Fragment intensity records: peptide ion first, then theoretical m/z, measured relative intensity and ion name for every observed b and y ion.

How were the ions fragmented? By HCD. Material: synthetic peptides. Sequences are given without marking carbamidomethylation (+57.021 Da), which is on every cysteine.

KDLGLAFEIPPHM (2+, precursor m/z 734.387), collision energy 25
[150.058,0.07] y1
[244.129,0.07] b2
[287.117,0.10] y2
[357.213,0.06] b3
[384.170,0.10] y3
[481.223,1.00] y4
[527.319,0.12] b5
[594.307,0.09] y5
[598.356,0.13] b6
[659.861,0.30] b12(2+)
[723.349,0.05] y6
[870.418,0.30] y7
[874.467,0.11] b8
[941.455,0.11] y8
[987.551,0.54] b9
[1084.604,0.07] b10
[1111.560,0.05] y10
[1224.645,0.06] y11

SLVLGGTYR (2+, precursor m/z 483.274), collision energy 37
[175.119,0.17] y1
[201.123,1.00] b2
[300.192,0.19] b3
[338.182,0.04] y2
[439.230,0.02] y3
[496.251,0.11] y4
[553.273,0.98] y5
[666.357,0.86] y6
[765.425,0.43] y7

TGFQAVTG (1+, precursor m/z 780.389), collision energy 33
[159.076,0.11] b2
[177.087,0.12] y2
[306.145,0.43] b3
[434.203,0.53] b4
[475.251,0.06] y5
[505.241,1.00] b5
[604.309,0.20] b6
[705.357,0.05] b7

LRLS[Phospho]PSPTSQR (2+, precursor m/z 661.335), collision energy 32
[175.119,0.13] y1
[270.192,0.10] b2
[303.178,0.03] y2
[383.277,0.05] b3
[390.210,0.03] y3
[550.275,0.07] b4
[588.310,0.16] y5
[675.342,0.03] y6
[772.395,1.00] y7
[939.393,0.02] y8
[1052.477,0.02] y9
[1147.551,0.02] b10

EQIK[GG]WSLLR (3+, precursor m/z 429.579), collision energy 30
[175.119,0.18] y1
[244.663,0.01] y4(2+)
[258.108,0.13] b2
[288.203,0.27] y2
[337.703,0.01] y5(2+)
[371.193,0.03] b3
[401.287,0.34] y3
[458.772,0.09] y6(2+)
[488.319,1.00] y4
[515.314,0.03] y7(2+)
[674.398,0.63] y5
[916.536,0.02] y6

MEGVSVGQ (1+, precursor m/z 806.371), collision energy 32
[147.076,0.14] y1
[204.098,0.88] y2
[261.090,0.68] b2
[303.166,0.16] y3
[318.112,1.00] b3
[390.198,0.17] y4
[417.180,0.16] b4
[504.212,0.19] b5
[603.281,0.10] b6

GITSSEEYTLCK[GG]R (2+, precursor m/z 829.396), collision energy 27
[171.113,0.23] b2
[175.119,0.21] y1
[272.160,0.23] b3
[359.193,0.07] b4
[417.257,0.15] y2
[575.267,0.07] b6
[577.287,0.66] y3
[650.304,0.09] y9(2+)
[690.372,0.56] y4
[693.820,0.28] y10(2+)
[704.310,0.15] b7
[744.343,0.62] y11(2+)
[791.419,1.00] y5
[800.885,0.15] y12(2+)
[954.483,1.00] y6
[968.421,0.10] b9
[1083.525,0.93] y7
[1212.568,0.71] y8
[1299.600,0.57] y9
[1386.632,0.40] y10
[1487.679,0.27] y11

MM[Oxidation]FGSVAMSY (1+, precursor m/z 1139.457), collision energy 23
[279.083,0.12] b2
[400.154,0.02] y3
[426.152,0.09] b3
[483.173,0.16] b4
[570.205,0.21] b5
[657.291,0.07] y6
[669.273,0.71] b6
[714.313,0.11] y7
[740.311,0.94] b7
[861.381,0.51] y8
[871.351,1.00] b8
[958.383,0.60] b9
[1008.417,0.03] y9

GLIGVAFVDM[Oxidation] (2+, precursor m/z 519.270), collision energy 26
[166.053,0.49] y1
[171.113,0.22] b2
[281.080,1.00] y2
[284.197,0.09] b3
[341.218,0.27] b4
[380.149,0.45] y3
[440.287,0.19] b5
[511.324,0.08] b6
[527.217,0.36] y4
[598.254,0.53] y5
[658.392,0.16] b7
[754.344,0.35] y7
[757.461,0.08] b8
[867.428,0.13] y8

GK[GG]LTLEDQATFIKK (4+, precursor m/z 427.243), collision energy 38
[147.113,0.65] y1
[275.208,1.00] y2
[300.167,0.50] b2
[318.708,0.08] y5(2+)
[388.292,0.40] y3
[413.251,0.38] b3
[418.255,0.05] y7(2+)
[475.769,0.10] y8(2+)
[514.298,0.23] b4
[535.360,0.51] y4
[627.382,0.07] b5
[636.408,0.46] y5
[707.445,0.54] y6
[835.504,0.15] y7
[950.531,0.31] y8
[1079.573,0.21] y9

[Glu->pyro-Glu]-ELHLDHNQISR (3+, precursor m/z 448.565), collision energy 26
[175.119,0.14] y1
[225.123,0.05] b2
[252.150,0.03] y4(2+)
[262.151,0.43] y2
[309.172,0.10] y5(2+)
[362.182,0.82] b3
[364.180,0.52] b6(2+)
[375.235,0.80] y3
[377.701,0.48] y6(2+)
[421.201,0.70] b7(2+)
[435.215,0.72] y7(2+)
[475.266,0.16] b4
[485.230,0.52] b8(2+)
[491.757,1.00] y8(2+)
[503.294,0.67] y4
[541.773,0.03] b9(2+)
[560.286,0.27] y9(2+)
[590.293,0.27] b5
[617.337,0.58] y5
[727.352,0.25] b6
[754.395,0.05] y6
[841.395,0.11] b7
[869.422,0.04] y7